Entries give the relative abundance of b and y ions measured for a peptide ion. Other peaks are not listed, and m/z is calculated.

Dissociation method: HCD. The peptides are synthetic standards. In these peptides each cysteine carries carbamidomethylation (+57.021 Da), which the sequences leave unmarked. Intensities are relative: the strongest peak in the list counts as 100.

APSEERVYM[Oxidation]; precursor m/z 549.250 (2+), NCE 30
(166.053 14) (y1)
(169.097 16) (b2)
(256.129 4) (b3)
(329.117 9) (y2)
(357.168 2) (y5^2)
(465.205 2) (y7^2)
(466.727 2) (b8^2)
(513.732 100) (y8^2)
(584.286 5) (y4)
(670.315 3) (b6)
(713.329 10) (y5)
(769.384 4) (b7)
(842.371 11) (y6)
(929.403 45) (y7)
(932.447 5) (b8)
(1026.456 5) (y8)

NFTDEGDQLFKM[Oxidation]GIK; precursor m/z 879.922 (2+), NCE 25
(147.113 23) (y1)
(260.197 2) (y2)
(262.119 57) (b2)
(317.218 23) (y3)
(363.166 20) (b3)
(464.254 25) (y4)
(478.193 18) (b4)
(576.808 7) (y10^2)
(592.349 27) (y5)
(607.236 16) (b5)
(641.329 39) (y11^2)
(664.257 5) (b6)
(698.842 18) (y12^2)
(739.417 30) (y6)
(749.366 100) (y13^2)
(750.327 11) (b13^2)
(779.284 20) (b7)
(806.869 7) (b14^2)
(822.901 34) (y14^2)
(852.501 18) (y7)
(907.343 7) (b8)
(980.560 34) (y8)
(1020.427 14) (b9)
(1095.587 11) (y9)
(1152.608 48) (y10)
(1167.495 11) (b10)
(1281.651 30) (y11)
(1295.590 5) (b11)
(1396.678 39) (y12)
(1442.626 5) (b12)
(1497.725 39) (y13)
(1499.647 5) (b13)
(1612.731 11) (b14)

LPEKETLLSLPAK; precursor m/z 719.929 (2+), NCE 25
(147.113 4) (y1)
(211.144 6) (b2)
(218.150 2) (y2)
(315.203 56) (y3)
(340.187 6) (b3)
(428.287 3) (y4)
(468.282 12) (b4)
(515.319 11) (y5)
(550.340 8) (y10^2)
(597.324 7) (b5)
(614.861 17) (y11^2)
(628.403 9) (y6)
(663.387 100) (y12^2)
(698.372 3) (b6)
(811.456 9) (b7)
(842.535 12) (y8)
(924.540 9) (b8)
(971.577 21) (y9)
(1011.572 8) (b9)
(1099.672 14) (y10)
(1124.656 27) (b10)
(1228.715 10) (y11)

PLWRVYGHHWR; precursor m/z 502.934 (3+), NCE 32
(175.119 41) (y1)
(211.144 12) (b2)
(249.632 23) (y3^2)
(277.166 4) (b4^2)
(318.162 9) (y4^2)
(361.198 19) (y2)
(498.257 34) (y3)
(555.789 4) (y8^2)
(573.801 6) (b9^2)
(635.316 8) (y4)
(648.828 93) (y9^2)
(692.338 11) (y5)
(705.371 100) (y10^2)
(855.401 7) (y6)
(872.478 17) (b7)